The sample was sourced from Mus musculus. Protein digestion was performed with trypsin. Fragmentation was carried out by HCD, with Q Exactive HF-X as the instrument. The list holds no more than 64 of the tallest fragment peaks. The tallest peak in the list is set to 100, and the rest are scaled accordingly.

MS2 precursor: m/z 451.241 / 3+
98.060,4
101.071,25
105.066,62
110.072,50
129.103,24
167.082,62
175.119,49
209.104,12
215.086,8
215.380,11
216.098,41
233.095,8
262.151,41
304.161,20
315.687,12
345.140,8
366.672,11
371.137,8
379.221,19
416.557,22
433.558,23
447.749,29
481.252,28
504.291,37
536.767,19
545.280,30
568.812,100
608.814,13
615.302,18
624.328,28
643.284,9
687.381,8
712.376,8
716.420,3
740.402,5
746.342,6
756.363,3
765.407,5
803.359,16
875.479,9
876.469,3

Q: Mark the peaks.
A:
m/z 175.119: y1 +R
m/z 262.151: y2 +S
m/z 379.221: y6++
m/z 447.749: y7++ +H
m/z 504.291: y8++ +L
m/z 568.812: y9++ +E
m/z 216.098: b2 +SQ
m/z 345.140: b3 +E
m/z 740.402: y6-NH3
m/z 624.328: y10-NH3++
m/z 101.071: Q immonium
m/z 110.072: H immonium

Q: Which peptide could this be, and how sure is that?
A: SQELHLRPESR
Reliability: 0.99

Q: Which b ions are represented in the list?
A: b2 and b3.

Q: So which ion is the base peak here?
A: The ion observed at m/z 568.812 is y9++. It represents the last 9 residues (ELHLRPESR), charge 2+.

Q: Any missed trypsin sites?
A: Missed sites: 0.